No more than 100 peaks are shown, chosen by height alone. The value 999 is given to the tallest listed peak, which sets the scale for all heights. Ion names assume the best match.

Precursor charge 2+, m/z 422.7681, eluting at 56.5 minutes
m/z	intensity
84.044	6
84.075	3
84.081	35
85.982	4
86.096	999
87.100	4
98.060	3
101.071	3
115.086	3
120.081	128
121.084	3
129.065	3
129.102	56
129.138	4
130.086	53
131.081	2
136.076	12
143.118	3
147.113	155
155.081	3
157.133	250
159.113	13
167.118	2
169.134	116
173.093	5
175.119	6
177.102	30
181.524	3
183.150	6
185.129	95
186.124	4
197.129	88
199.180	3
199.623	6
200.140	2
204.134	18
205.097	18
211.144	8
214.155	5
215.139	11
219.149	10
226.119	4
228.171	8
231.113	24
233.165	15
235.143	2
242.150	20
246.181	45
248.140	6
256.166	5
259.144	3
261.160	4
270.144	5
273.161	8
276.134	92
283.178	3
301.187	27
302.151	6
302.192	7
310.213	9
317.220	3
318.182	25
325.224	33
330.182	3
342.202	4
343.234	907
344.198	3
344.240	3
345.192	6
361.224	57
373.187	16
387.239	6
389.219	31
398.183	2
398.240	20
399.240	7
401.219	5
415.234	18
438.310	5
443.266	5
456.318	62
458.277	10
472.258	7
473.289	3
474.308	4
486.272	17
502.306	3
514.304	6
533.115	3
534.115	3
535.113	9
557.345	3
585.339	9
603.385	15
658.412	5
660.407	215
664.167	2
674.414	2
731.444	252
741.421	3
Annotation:
- 147.113: y1
- 246.181: y2
- 343.234: y3
- 456.318: y4
- 603.385: y5
- 660.407: y6
- 731.444: y7
- 185.129: b2
- 242.150: b3
- 389.219: b4
- 502.306: b5
- 129.102: y1-H2O
- 130.086: y1-NH3
- 228.171: y2-H2O
- 325.224: y3-H2O
- 438.310: y4-H2O
- 167.118: b2-H2O
- 157.133: a2
- 214.155: a3
- 361.224: a4
- 474.308: a5
- 101.071: internal-AG-CO
- 129.065: internal-AG
- 169.134: internal-PV-CO
- 177.102: internal-GF-CO
- 183.150: internal-IP-CO
- 197.129: internal-PV
- 205.097: internal-GF
- 211.144: internal-IP
- 233.165: internal-FI-CO
- 261.160: internal-FI
- 276.134: internal-AGF
- 310.213: internal-IPV
- 318.182: internal-GFI
- 415.234: internal-GFIP
- 84.081: immonium K-NH3
- 86.096: immonium L/I
- 120.081: immonium F
- 87.100: immonium L/I isotope
- 121.084: immonium F isotope
- 344.240: y3 isotope
Top candidate: IAGFIPVK
Confidence: 99%
Modified residues: none; Monoisotopic mass: 843.5218 Da; Precursor mass error: -0.2 ppm; Share of listed intensity explained: 91%; Bond coverage: 7 of 7; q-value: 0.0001; Species: Pisum sativum

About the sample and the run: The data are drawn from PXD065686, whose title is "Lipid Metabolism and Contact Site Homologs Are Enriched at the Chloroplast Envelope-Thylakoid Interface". The analysed material came from Lathyrus oleraceus. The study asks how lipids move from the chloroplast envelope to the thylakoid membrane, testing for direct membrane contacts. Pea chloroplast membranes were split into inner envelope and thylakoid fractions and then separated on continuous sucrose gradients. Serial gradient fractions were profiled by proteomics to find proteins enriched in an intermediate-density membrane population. Conditions of this sample: material: chloroplast membrane fraction; extract: sucrose gradient membrane fraction, in-gel tryptic digest. Enzymatic digestion was performed using trypsin. The instrument used was Orbitrap Eclipse.